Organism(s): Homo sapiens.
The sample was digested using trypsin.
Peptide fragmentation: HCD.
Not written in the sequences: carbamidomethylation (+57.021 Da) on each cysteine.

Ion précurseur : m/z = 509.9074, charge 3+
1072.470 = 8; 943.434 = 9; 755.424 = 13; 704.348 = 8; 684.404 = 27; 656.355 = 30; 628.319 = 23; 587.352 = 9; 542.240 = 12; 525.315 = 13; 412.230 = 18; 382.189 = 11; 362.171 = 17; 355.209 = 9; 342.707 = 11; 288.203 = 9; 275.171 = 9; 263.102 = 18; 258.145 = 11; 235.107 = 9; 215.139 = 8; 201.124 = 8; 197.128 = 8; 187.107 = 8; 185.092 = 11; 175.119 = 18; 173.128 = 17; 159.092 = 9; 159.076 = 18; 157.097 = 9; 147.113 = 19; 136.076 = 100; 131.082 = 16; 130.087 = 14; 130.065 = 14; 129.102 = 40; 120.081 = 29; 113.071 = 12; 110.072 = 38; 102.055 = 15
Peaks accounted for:
ion	m/z
y1 +K	147.113
y3 +HA	355.209
y5 +SW	628.319
y8 +DAE	943.434
y9 +E	1072.470
b2 +GT	159.076
y1-H2O	129.102
y1-NH3	130.087
y2-NH3	201.124
a2	131.082
E immonium	102.055
H immonium	110.072
W immonium	159.092
Top hit: GTPSIEDAESWHAK, strong
Modifications: none
Calculated monoisotopic mass: 1526.7001 Da
Backbone bonds with an ion: 6 of 13
Source protein: Transketolase-like protein 1 (TKTL1, P51854)
Organism: Homo sapiens
Neutral mass: 1526.700 Da
Stretches of unproven order: G1-T2, P3-I5, D7-E9, S10-W11, H12-A13